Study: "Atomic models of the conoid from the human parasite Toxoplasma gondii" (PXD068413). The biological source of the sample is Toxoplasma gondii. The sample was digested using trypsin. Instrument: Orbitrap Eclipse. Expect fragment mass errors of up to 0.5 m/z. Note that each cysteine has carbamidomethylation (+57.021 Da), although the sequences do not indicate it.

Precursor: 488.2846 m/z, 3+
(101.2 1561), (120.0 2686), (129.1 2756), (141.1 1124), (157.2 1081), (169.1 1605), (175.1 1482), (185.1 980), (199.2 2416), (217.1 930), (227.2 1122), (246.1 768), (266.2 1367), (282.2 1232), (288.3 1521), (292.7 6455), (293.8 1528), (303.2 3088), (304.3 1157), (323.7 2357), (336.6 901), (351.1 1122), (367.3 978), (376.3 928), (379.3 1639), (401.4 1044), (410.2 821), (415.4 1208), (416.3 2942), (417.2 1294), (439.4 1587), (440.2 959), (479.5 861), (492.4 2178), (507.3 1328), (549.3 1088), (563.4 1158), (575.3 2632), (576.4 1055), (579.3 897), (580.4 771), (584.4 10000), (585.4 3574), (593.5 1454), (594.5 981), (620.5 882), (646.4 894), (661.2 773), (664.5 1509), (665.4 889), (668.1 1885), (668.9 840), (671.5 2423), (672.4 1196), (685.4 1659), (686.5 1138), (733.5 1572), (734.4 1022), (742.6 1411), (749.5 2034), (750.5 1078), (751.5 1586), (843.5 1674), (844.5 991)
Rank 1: GAPPALLTASPALGAR
Certainty: 99%
Could also be: none
Modifications: none
Precursor mass error: +1.1 ppm
Matched intensity: 39%
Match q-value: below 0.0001
Species: Toxoplasma gondii
Measured neutral mass: 1461.832 Da
Order taken from the database: G1-A2, P3-L6, T8-A9, P11-A12
Assignments:
129.1: b2+
157.2: y1-H2O+
175.1: y1+
246.1: y2+
292.7: y6++
303.2: y3+
416.3: y4+
507.3: b6+
584.4: y6+
585.4: y6+ 13C
668.1: y14++
671.5: y7+
672.4: y7+ 13C
843.5: y9+
844.5: y9+ 13C